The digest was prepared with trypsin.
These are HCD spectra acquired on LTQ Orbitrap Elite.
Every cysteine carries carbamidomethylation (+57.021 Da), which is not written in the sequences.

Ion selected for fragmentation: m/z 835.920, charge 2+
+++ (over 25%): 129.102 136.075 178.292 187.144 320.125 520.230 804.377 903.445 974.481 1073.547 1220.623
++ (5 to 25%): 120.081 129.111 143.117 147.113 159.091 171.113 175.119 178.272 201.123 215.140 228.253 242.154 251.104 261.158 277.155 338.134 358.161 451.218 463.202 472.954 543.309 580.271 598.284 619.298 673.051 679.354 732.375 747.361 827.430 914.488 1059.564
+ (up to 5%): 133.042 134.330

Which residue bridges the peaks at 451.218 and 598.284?
The match is phenylalanine (F): gap 147.066, residue mass 147.068.

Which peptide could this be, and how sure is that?
SSYLFVAVGQVGGACR
Match confidence: 99%

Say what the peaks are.
120.08	F immonium
133.04	C(cam) immonium
136.08	Y immonium
143.12	internal VA-CO
171.11	internal VA
175.12	y(1)
251.10	internal SY
261.16	internal LF
277.16	internal YL
320.13	b(3)-H2O
338.13	b(3)
451.22	b(4)
463.20	y(4)
520.23	y(5)
580.27	b(5)-H2O
598.28	b(5)
619.30	y(6)
679.35	b(6)-H2O
747.36	y(7)
804.38	y(8)
903.45	y(9)
974.48	y(10)
1073.55	y(11)
1220.62	y(12)

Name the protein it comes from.
ATP-dependent RNA helicase DDX4 (Ddx4, Q61496), residues 471 to 486.